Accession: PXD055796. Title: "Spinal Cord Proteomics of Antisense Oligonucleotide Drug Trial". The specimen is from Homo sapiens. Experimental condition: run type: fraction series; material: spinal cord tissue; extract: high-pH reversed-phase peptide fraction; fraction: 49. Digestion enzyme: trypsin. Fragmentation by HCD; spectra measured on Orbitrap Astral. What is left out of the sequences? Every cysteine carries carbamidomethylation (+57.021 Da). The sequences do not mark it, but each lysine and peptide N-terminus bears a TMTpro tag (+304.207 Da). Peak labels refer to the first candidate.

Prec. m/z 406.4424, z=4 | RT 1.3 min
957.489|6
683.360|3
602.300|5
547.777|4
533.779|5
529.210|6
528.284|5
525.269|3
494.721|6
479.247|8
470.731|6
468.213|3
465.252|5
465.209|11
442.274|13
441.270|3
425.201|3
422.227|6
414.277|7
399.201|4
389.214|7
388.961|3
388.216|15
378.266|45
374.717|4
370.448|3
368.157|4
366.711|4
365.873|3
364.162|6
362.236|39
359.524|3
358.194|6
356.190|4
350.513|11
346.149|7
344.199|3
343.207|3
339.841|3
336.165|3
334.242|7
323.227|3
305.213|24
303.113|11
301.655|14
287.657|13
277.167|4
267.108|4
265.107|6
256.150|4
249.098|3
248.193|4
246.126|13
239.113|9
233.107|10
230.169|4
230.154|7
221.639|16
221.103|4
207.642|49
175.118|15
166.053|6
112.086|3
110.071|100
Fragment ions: y1 +M[+15.9949] (166.053), y2 +H (303.113), y4 +PE (529.210), y4(2+) (265.107), b1 +H (442.274), b1(2+) (221.639), b2 +C (602.300), b2(2+) (301.655), b3(2+) +L (358.194), b4(2+) +Q (422.227), b5 +N (957.489), b5(2+) (479.247), b6(2+) +H (547.777), y2-CH4SO (239.113), y3-CH4SO (368.157), y4-CH4SO (465.209), y4-CH4SO(2+) (233.107), b5-NH3(2+) (470.731), a1 (414.277), internal-HPE-H2O (346.149), internal-LQN (356.190), internal-HPE (364.162), immonium H (110.071), cleaved tag (305.213)
Assignment: HCLQNHPEHM[+15.9949]
Assignment confidence: 99%
Not ruled out: -
Modified residues: oxidation on M10 | Monoisotopic mass: 1621.7414 Da | Precursor mass error: -0.6 ppm | Matched intensity: 47% | Cleavages seen: 8 of 9 | Species: Homo sapiens